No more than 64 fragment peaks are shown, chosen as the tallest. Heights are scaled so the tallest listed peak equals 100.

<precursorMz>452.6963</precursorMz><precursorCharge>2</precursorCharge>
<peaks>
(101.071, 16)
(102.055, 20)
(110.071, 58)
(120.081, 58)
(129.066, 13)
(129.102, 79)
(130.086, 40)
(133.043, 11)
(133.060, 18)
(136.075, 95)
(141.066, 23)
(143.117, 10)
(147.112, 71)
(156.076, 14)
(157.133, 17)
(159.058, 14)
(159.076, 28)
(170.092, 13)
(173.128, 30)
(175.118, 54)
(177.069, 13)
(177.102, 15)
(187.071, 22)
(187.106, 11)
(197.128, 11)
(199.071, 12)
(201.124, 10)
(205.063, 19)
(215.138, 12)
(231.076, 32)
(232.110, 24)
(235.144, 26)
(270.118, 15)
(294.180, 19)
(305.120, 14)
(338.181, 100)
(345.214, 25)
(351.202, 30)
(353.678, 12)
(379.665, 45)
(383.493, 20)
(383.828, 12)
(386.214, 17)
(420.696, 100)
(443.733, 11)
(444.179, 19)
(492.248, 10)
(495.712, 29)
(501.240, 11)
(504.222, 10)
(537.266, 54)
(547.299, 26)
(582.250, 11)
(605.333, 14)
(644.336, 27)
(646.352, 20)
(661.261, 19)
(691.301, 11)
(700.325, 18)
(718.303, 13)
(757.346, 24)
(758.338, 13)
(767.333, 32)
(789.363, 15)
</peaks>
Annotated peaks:
E immonium 102.055
F immonium 120.081
y1-H2O 129.102
y1-NH3 130.086
Y immonium 136.075
b2-CH4SO 141.066
y1 147.112
a2 177.069
b2 205.063
y4-NH3++ 232.110
y2 294.180
y3 351.202
prec-CH4SO++ 420.696
prec-NH3++ 444.179
y5 537.266
y6 700.325
y7 757.346
Match: M[Oxidation]GYGEGFK (99%)
Calculated mass: 903.3797 Da | Precursor error: -1.8 ppm | Intensity explained: 42% | Bond coverage: 6 of 7 | Precursor neutral mass: 903.378 Da

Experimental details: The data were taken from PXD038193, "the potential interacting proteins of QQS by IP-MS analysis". The sample derives from Arabidopsis thaliana. Conditions of this sample: material: anthers; time: flower stage 12-15; genotype: QQS overexpression (35S:QQS-GFP); extract: anti-GFP immunoprecipitation. The digestion used trypsin. Instrument: LTQ, HCD.